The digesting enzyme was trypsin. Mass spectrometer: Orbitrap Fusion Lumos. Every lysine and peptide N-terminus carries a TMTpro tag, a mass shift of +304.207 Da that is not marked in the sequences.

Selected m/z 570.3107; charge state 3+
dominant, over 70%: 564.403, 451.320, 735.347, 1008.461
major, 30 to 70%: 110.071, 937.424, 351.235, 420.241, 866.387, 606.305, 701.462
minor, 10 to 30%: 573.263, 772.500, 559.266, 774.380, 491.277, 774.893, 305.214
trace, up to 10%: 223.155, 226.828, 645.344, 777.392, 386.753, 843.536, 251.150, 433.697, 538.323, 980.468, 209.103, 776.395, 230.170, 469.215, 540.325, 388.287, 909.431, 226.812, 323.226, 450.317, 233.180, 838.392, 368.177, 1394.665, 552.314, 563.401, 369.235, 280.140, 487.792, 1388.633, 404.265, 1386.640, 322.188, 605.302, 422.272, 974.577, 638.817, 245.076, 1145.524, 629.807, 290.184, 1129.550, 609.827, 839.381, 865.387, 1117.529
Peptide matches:
1. N(+0.98)ADEMAAHLK	0.99
Modifications: deamidation on N1
Calculated mass: 1707.9111 Da
Mass error: -0.5 ppm
Explained intensity: 83%
Observed mass: 1707.910 Da
Fragment annotation: 451.32 y(1), 564.40 y(2), 701.46 y(3), 351.24 y(3)²⁺, 772.50 y(4), 386.75 y(4)²⁺, 843.54 y(5), 422.27 y(5)²⁺, 974.58 y(6), 487.79 y(6)²⁺, 552.31 y(7)²⁺, 609.83 y(8)²⁺, 645.34 y(9)²⁺, 420.24 b(1), 491.28 b(2), 606.31 b(3), 735.35 b(4), 866.39 b(5), 937.42 b(6), 1008.46 b(7), 1145.52 b(8), 573.26 b(8)²⁺, 629.81 b(9)²⁺, 838.39 a(5), 909.43 a(6), 980.47 a(7), 1117.53 a(8), 209.10 internal AH, 223.16 internal HL-CO, 245.08 internal DE, 251.15 internal HL, 280.14 internal AAH, 322.19 internal AHL, 110.07 H immonium, 305.21 tag ion